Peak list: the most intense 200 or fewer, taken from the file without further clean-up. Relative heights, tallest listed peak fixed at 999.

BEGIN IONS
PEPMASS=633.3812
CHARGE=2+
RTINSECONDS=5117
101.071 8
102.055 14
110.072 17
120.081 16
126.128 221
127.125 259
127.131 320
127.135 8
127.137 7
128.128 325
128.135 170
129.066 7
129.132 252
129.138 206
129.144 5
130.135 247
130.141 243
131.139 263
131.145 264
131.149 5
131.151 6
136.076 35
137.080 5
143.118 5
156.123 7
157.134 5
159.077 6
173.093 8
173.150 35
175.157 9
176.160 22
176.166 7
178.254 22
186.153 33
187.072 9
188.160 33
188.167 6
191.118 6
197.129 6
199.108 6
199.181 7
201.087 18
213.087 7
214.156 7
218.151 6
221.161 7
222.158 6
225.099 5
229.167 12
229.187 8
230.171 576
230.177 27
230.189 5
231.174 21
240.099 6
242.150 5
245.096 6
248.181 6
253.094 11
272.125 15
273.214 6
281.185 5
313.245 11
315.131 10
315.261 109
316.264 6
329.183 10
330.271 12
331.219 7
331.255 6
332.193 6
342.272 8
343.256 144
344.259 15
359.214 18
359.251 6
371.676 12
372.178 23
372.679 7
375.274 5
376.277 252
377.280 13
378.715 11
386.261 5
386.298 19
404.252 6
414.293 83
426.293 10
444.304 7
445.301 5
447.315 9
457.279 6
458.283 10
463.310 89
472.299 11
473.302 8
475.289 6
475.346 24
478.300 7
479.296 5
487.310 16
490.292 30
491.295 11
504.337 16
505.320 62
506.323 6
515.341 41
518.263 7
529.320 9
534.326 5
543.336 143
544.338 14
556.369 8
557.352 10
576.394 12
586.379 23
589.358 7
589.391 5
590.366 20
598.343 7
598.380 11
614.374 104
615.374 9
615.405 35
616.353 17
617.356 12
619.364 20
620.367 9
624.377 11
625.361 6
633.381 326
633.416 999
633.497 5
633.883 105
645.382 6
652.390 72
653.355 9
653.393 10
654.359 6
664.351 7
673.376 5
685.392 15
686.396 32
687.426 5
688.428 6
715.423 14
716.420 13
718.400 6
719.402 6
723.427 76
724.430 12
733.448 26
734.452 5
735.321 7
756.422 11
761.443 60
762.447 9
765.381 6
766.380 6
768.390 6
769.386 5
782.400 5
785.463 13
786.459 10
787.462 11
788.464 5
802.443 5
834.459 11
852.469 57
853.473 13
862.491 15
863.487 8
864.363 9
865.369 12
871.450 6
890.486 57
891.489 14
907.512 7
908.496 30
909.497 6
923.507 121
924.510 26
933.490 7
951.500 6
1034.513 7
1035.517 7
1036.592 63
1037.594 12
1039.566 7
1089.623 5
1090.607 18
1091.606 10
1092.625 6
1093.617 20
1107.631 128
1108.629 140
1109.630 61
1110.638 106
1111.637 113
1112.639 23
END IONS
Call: [+229.1629]-LAEAFEK[+229.1629]
Est. probability: 0.99
Mods: a TMT 6/10/11-plex tag on the N-terminus and a TMT 6/10/11-plex tag on K7
Molecular formula: C53[13C]8H98N10[15N]2O16
Theoretical neutral mass: 1264.7433 Da
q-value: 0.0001
Protein match: Band 7 protein (Dhaf_3314, B8G2I2)
Protein positions: 397-403
Peak assignments:
| m/z | ion |
|---|---|
| 102.06 | E immonium |
| 120.08 | F immonium |
| 126.13 | reporter |
| 127.13 | reporter |
| 127.13 | reporter |
| 127.14 | reporter |
| 127.14 | reporter |
| 128.13 | reporter |
| 128.14 | reporter |
| 129.13 | reporter |
| 129.14 | reporter |
| 129.14 | reporter |
| 130.14 | reporter |
| 130.14 | reporter |
| 131.14 | reporter |
| 131.15 | reporter |
| 131.15 | reporter |
| 131.15 | reporter |
| 230.17 | whole tag |
| 231.17 | whole tag 13C |
| 272.13 | int. AEA |
| 315.26 | a1 |
| 316.26 | a1 13C |
| 343.26 | b1 |
| 344.26 | b1 13C |
| 359.25 | y1-17 |
| 376.28 | y1 |
| 377.28 | y1 13C |
| 386.30 | a2 |
| 414.29 | b2 |
| 487.31 | y2-18 |
| 505.32 | y2 |
| 506.32 | y2 13C |
| 515.34 | a3 |
| 543.34 | b3 |
| 544.34 | b3 13C |
| 586.38 | a4 |
| 614.37 | b4 |
| 615.37 | b4 13C |
| 624.38 | parent-18^2 |
| 633.38 | parent^2 |
| 633.88 | parent^2 13C |
| 652.39 | y3 |
| 653.39 | y3 13C |
| 723.43 | y4 |
| 724.43 | y4 13C |
| 761.44 | b5 |
| 762.45 | b5 13C |
| 834.46 | y5-18 |
| 852.47 | y5 |
| 853.47 | y5 13C |
| 862.49 | a6 |
| 863.49 | a6 13C |
| 890.49 | b6 |
| 891.49 | b6 13C |
| 923.51 | y6 |
| 924.51 | y6 13C |
Likely also present: [+229.1629]-ETC[+57.0215]DEIVSLPM[+15.9949]K[+229.1629] [z=3] - y3 620.37, y4 733.45, b4 735.32, b5 864.36

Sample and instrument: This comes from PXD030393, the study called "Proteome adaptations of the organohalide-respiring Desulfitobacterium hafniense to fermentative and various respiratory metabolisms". The sample is from Desulfitobacterium hafniense DCB-2. Peptides were produced with trypsin as the protease. These are HCD spectra acquired on Orbitrap Fusion Lumos.